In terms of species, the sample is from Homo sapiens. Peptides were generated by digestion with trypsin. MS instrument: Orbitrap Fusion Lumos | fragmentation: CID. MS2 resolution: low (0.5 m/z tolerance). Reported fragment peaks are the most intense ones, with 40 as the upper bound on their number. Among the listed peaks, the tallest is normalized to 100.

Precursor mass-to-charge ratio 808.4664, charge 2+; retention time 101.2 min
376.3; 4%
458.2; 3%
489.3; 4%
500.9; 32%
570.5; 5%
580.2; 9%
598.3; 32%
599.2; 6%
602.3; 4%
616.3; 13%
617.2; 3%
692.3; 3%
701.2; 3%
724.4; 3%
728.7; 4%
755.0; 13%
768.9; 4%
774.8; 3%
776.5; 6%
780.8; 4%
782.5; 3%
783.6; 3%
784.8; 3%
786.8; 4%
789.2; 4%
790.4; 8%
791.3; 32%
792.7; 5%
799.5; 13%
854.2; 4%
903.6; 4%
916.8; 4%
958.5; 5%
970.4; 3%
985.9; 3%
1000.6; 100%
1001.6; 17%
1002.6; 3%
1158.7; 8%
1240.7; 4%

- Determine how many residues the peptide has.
  Its length is 14 residues.

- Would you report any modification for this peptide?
  Yes, list a TMT 6/10/11-plex tag on K14.

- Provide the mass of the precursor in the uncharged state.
  1614.918 Da, obtained as 2 × (m/z − 1.00728).

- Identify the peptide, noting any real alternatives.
  LTGADGTPPGFLLK[TMT6plex]
Confidence: 99%
Close rivals: none close

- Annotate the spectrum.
  376.3 = y1, 489.3 = y2, 602.3 = y3, 903.6 = y6, 1000.6 = y7, 500.9 = y7++, 1158.7 = y9, 580.2 = y9++, 458.2 = b5, 616.3 = b7, 1240.7 = b13, 598.3 = b7-H2O, 799.5 = p-H2O++, 599.2 = b7-H2O iso1, 617.2 = b7 iso1, 1001.6 = y7 iso1

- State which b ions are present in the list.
  b5, b7 and b13.

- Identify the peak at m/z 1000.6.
  The signal at m/z 1000.6 corresponds to y7, namely the last 7 residues (PPGFLLK), charge 1+.

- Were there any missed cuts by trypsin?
  It has none.

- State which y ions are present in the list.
  y1, y2, y3, y6, y7 and y9.